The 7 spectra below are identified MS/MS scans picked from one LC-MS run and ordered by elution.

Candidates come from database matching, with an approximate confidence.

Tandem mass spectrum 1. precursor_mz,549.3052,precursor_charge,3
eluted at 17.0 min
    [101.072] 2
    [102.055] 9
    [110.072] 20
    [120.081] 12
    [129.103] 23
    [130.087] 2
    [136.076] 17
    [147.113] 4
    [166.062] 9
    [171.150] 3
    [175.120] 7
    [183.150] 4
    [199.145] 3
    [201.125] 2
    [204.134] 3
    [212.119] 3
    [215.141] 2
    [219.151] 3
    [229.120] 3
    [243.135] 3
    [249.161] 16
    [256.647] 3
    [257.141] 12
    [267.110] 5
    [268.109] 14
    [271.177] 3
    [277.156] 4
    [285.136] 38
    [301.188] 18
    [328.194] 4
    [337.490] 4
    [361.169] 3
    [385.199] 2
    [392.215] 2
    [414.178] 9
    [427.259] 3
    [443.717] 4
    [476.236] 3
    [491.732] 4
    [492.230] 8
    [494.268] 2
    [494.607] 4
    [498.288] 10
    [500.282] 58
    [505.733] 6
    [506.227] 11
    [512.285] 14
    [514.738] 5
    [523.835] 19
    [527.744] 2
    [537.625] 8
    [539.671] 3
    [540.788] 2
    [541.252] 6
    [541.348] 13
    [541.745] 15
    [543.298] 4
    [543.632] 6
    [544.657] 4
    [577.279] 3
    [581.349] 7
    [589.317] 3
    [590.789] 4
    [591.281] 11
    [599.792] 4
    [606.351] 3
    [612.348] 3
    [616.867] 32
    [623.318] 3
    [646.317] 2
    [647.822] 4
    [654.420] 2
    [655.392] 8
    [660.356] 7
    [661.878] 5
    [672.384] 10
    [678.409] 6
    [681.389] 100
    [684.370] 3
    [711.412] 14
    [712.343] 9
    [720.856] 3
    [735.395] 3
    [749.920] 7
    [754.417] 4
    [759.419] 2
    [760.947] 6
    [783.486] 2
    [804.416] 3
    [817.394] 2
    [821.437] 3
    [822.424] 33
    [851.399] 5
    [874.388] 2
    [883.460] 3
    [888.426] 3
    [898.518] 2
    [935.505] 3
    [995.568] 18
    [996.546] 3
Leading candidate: FHEADVIRHPLVGR - 99%
Molecular formula: C74H116N24O19
Monoisotopic mass: 1644.8849 Da
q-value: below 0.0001
Residues whose order the peaks leave open: V6-R8, P10-G13
Identified fragments: y1 (175.120) | y5 (541.348) | y5^2 (271.177) | y6 (678.409) | y9^2 (523.835) | y10^2 (581.349) | y11^2 (616.867) | y12^2 (681.389) | y13^2 (749.920) | y13^3 (500.282) | b2 (285.136) | b3 (414.178) | y12-H2O^2 (672.384) | b8-NH3^2 (476.236) | a2 (257.141) | precursor-H2O^3 (543.298) | precursor-NH3^3 (543.632) | imm(E) (102.055) | imm(H) (110.072) | imm(F) (120.081)
Probably mixed in: QSGGRGQYGHAVIEIEPNPGK (4+), giving y1 (147.113) | y2 (204.134) | y3 (301.188) | y5 (512.285) | y7 (754.417) | y8 (883.460) | y9 (996.546)

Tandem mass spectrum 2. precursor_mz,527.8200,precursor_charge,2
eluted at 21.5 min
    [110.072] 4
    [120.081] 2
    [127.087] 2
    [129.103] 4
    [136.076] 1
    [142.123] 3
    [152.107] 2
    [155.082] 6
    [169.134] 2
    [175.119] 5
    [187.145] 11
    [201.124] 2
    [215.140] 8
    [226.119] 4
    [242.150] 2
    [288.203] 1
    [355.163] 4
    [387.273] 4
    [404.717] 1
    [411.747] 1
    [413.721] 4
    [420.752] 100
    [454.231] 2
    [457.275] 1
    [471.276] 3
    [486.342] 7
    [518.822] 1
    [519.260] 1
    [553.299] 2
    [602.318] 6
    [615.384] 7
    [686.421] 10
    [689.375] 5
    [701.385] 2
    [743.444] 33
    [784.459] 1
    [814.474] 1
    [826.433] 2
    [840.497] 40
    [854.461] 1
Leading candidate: LTPGAEVVIR - 99%
Molecular formula: C47H83N13O14
Monoisotopic mass: 1053.6182 Da
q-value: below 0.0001
Residues whose order the peaks leave open: none
Identified fragments: y1 (175.119) | y2 (288.203) | y3 (387.273) | y4 (486.342) | y5 (615.384) | y6 (686.421) | y7 (743.444) | y8 (840.497) | y8^2 (420.752) | y9^2 (471.276) | b2 (215.140) | y8-H2O^2 (411.747) | a2 (187.145) | int PG-CO (127.087) | int PG (155.082) | int PGA (226.119) | int PGAE (355.163) | int PGAEV (454.231) | int PGAEVV (553.299)

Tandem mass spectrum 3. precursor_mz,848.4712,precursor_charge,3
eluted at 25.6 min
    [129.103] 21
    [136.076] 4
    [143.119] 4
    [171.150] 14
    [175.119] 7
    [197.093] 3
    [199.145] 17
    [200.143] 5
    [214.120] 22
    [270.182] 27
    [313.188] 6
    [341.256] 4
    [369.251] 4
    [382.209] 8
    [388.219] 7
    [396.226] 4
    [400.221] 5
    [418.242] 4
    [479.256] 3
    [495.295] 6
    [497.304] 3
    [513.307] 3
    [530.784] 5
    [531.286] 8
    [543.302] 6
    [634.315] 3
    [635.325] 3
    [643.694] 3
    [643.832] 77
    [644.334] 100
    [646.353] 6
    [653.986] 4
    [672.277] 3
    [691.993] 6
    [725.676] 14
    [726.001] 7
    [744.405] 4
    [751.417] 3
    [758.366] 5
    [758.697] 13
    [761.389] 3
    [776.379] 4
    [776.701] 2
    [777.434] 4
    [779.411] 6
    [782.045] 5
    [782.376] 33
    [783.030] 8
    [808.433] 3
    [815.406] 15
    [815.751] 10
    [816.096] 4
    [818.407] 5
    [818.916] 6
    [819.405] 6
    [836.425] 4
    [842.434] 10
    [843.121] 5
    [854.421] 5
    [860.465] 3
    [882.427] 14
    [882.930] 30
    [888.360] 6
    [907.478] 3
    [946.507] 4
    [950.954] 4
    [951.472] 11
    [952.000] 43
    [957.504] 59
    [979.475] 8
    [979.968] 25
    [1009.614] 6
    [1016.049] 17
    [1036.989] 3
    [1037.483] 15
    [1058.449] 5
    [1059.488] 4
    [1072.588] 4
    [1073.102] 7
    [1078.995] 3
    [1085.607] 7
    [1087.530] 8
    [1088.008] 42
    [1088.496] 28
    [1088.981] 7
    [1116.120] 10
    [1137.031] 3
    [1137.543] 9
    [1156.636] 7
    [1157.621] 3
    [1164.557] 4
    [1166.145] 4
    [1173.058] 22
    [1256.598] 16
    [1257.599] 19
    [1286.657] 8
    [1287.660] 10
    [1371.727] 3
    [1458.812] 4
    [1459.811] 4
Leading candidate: VNVSIKPSALYSQAKPVDVEGSVR - 99%
Molecular formula: C112H187N31O36
Monoisotopic mass: 2542.3755 Da
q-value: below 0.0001
Residues whose order the peaks leave open: V1-N2, P7-L10, S12-Q13, P16-V17, V19-E20, G21-V23
Identified fragments: y1 (175.119) | y4 (418.242) | y6 (646.353) | y7 (761.389) | y9 (957.504) | y9^2 (479.256) | y10 (1085.607) | y10^2 (543.302) | y11 (1156.636) | y13 (1371.727) | y18^2 (952.000) | y19^2 (1016.049) | y20^2 (1072.588) | y21^2 (1116.120) | y21^3 (744.405) | y22^3 (777.434) | b2 (214.120) | b3 (313.188) | b4 (400.221) | b5 (513.307) | b10 (1009.614) | b14 (1458.812) | y8-H2O (842.434) | b2-NH3 (197.093) | b4-H2O (382.209) | b5-H2O (495.295) | imm(Y) (136.076) | b14 isotope (1459.811)
Probably mixed in: VVAVTDGHGAAYDPEGLDRAELMR (3+), giving b2 (199.145) | b3 (270.182) | b4 (369.251) | b8 (779.411) | b9 (836.425) | b13 (1256.598) | y11 (1286.657)

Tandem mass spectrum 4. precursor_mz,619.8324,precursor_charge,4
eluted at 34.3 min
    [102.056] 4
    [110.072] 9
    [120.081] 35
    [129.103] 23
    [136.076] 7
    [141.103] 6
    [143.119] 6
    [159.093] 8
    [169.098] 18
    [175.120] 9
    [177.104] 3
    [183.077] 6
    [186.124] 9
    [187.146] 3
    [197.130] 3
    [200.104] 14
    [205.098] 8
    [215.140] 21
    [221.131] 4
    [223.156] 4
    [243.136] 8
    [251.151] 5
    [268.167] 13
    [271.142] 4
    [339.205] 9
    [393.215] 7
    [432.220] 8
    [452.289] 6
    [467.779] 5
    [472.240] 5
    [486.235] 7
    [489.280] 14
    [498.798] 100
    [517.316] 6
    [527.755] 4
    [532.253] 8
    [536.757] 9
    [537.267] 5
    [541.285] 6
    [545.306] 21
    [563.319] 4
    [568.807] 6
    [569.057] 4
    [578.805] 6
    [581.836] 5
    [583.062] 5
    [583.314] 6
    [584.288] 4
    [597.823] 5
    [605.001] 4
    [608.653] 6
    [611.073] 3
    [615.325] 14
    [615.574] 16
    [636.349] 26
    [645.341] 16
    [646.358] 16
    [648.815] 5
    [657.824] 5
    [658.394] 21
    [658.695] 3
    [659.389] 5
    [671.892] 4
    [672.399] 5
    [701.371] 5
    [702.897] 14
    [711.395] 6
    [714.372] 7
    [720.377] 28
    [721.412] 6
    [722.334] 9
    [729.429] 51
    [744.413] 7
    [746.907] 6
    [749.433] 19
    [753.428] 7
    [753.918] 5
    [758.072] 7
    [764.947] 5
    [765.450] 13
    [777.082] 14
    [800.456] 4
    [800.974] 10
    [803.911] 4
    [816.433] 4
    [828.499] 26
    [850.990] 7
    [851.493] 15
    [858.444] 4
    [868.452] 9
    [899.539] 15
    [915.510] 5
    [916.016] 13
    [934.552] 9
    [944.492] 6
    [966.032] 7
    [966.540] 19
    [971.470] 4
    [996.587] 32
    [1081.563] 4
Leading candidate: FGIGEKSDHTLEEVGKLFNVTR - 99%
Molecular formula: C110H174N30O35
Monoisotopic mass: 2475.2758 Da
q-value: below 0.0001
Residues whose order the peaks leave open: E5-H9, G15-K16, N19-T21
Identified fragments: y1 (175.120) | y4 (489.280) | y5 (636.349) | y6 (749.433) | y8 (934.552) | y8^2 (467.779) | y9^2 (517.316) | y10^2 (581.836) | y11^2 (646.358) | y12^2 (702.897) | y13^2 (753.428) | y18^3 (701.371) | y19^3 (720.377) | y20^3 (758.072) | y20^4 (568.807) | y21^3 (777.082) | y21^4 (583.062) | b2 (205.098) | b9 (971.470) | b9^2 (486.235) | b10^2 (536.757) | b12^2 (657.824) | y13-H2O^2 (744.413) | b10-H2O^2 (527.755) | b12-H2O^2 (648.815) | a2 (177.104) | precursor-H2O^4 (615.325) | precursor-NH3^4 (615.574) | imm(E) (102.056) | imm(H) (110.072) | imm(F) (120.081) | y20^4 isotope (569.057) | y21^4 isotope (583.314)
Probably mixed in: ELPAVAILQER (2+), giving b2 (243.136) | y3 (432.220) | y4 (545.306) | y5 (658.394) | y6 (729.429) | y7 (828.499) | y8 (899.539) | y9 (996.587)

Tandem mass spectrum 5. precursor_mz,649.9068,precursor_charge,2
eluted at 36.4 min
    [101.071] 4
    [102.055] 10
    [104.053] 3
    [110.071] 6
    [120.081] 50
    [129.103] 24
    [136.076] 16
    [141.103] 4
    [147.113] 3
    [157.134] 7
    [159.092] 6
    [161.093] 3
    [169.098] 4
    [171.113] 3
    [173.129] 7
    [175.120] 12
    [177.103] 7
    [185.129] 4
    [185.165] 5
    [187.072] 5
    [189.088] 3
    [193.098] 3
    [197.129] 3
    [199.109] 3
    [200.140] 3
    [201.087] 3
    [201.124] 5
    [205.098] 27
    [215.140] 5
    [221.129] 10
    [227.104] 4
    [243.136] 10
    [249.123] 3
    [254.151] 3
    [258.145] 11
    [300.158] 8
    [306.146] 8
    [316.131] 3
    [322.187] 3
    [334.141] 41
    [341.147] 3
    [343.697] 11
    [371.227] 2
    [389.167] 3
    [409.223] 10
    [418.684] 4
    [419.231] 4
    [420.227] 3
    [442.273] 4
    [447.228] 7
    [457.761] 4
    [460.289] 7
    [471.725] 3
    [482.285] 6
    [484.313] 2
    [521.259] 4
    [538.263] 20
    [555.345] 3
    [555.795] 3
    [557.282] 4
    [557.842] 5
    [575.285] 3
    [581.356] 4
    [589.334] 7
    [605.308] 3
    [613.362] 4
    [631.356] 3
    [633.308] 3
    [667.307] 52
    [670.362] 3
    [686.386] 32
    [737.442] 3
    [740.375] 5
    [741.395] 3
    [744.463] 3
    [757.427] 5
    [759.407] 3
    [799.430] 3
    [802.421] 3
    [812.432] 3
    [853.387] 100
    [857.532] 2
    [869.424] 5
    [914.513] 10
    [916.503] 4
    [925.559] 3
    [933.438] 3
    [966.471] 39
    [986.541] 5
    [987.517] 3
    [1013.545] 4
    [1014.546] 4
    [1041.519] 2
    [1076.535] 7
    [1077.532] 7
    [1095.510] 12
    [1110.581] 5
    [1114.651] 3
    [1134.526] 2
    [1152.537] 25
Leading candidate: ALKEILKEIEL - 90%
Molecular formula: C60H107N13O18
Monoisotopic mass: 1297.7857 Da
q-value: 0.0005
Residues whose order the peaks leave open: A1-L2, K3-E4, K7-E8, I9-L11
Identified fragments: y5 (631.356) | y6 (744.463) | y7 (857.532) | y9 (1114.651) | y9^2 (557.842) | b2 (185.129) | b4 (442.273) | b5 (555.345) | b8 (925.559) | y2-H2O (243.136) | y5-H2O (613.362) | a2 (157.134) | imm(E) (102.055)
Probably mixed in: FGELWEESFR (2+), giving y1 (175.120) | b2 (205.098) | y2 (322.187) | b3 (334.141) | y4 (538.263) | y5 (667.307) | y6 (853.387) | y7 (966.471) | y8 (1095.510)

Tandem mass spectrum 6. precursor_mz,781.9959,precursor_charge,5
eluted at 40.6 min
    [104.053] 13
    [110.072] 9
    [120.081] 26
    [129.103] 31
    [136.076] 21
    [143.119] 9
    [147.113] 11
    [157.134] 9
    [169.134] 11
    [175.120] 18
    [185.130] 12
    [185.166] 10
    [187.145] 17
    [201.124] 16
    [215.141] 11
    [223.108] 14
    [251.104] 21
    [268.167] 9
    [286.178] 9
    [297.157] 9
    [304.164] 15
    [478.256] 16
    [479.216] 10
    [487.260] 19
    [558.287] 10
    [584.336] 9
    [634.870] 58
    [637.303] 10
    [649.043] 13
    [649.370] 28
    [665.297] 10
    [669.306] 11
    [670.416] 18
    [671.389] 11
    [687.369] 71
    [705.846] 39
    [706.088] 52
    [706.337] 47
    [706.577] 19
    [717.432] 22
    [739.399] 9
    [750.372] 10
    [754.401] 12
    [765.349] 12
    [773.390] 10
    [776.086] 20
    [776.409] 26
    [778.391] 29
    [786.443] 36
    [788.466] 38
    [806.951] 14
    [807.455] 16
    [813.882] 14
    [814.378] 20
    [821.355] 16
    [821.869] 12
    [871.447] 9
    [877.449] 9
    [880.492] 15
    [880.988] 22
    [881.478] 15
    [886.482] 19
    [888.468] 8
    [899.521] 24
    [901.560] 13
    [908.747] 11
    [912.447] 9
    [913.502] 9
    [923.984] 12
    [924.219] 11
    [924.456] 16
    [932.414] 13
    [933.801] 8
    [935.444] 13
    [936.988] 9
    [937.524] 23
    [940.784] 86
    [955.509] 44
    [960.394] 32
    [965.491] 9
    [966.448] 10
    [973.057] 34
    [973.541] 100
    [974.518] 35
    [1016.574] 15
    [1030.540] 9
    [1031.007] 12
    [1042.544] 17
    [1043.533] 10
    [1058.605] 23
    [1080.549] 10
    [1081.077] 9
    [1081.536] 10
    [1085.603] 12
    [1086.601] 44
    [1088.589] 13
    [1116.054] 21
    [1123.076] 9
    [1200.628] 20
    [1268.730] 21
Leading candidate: IRVGLMTDSIPGGFYNEKGEWGGFDYDIATEIAKR - 90%
Molecular formula: C176H265N45O54S
Monoisotopic mass: 3904.9094 Da
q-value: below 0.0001
Residues whose order the peaks leave open: I1-M6, T7-D8, P11-E20, G22-Y26, T30-K34
Identified fragments: y1 (175.120) | y6 (717.432) | y7 (788.466) | y8 (901.560) | y9 (1016.574) | y14^2 (778.391) | y15^2 (871.447) | y25^3 (940.784) | b6 (670.416) | b8 (886.482) | b9^2 (487.260) | b10 (1086.601) | b9-H2O (955.509) | b9-H2O^2 (478.256) | a10 (1058.605) | int IPG (268.167) | int IAT (286.178) | imm(M) (104.053) | imm(F) (120.081) | imm(Y) (136.076)
Probably mixed in: SYIDWIVPNTDLK (2+), giving y1 (147.113) | b2 (251.104) | b4 (479.216) | b5 (665.297) | y6 (687.369) | y7 (786.443) | b7 (877.449) | y8 (899.521) | y9 (1085.603) | y10 (1200.628)

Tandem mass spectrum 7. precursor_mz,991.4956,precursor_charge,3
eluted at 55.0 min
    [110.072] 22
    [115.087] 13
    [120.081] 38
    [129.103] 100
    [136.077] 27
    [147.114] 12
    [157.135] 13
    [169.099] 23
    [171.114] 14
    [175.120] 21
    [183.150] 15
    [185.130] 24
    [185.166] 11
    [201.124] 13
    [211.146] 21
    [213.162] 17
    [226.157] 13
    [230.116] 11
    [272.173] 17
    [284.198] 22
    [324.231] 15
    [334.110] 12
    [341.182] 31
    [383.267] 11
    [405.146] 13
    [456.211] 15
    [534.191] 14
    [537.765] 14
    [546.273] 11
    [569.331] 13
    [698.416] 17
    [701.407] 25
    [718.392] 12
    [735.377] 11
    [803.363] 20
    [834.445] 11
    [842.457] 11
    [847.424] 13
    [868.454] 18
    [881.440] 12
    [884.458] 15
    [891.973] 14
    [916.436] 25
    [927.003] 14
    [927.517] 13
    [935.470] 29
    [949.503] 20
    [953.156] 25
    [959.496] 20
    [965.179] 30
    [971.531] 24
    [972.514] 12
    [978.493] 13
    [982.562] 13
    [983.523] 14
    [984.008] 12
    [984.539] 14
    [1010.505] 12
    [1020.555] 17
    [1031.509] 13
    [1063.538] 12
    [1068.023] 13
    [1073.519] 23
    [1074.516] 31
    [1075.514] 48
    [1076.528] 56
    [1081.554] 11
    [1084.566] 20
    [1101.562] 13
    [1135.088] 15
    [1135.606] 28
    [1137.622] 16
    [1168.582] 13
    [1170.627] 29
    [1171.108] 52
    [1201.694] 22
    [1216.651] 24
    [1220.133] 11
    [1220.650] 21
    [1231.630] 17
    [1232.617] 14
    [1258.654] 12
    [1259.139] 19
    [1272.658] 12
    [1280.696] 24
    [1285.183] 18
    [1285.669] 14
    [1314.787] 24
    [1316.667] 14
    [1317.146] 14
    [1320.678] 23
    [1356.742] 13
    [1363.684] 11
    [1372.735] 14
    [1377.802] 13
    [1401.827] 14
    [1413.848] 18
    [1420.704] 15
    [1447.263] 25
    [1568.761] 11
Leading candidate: DAM(+15.99)AEVATEADGIARDLNAAANELAAQVR - 90%
Molecular formula: C121H202N38O47S
Monoisotopic mass: 2971.4305 Da
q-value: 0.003
Residues whose order the peaks leave open: D1-M3, V6-A7, E9-D11, G12-A20, A21-V28
Identified fragments: y1 (175.120) | y9 (971.531) | y18^2 (927.003) | y21^2 (1084.566) | y22^2 (1135.088) | y24^2 (1220.133) | b3 (334.110) | b4 (405.146) | b5 (534.191) | y28-NH3^2 (1420.704)

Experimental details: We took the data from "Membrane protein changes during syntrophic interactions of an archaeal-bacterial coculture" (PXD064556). Organisms in this study: Nitratidesulfovibrio vulgaris str. Hildenborough and Methanococcus maripaludis S2. Recorded for this sample: material: whole cells; medium: CCMA medium, anaerobic, 37 °C; time: stationary phase. Proteins were subjected to digestion with trypsin. Fragmentation: HCD; instrument: Orbitrap Exploris 480.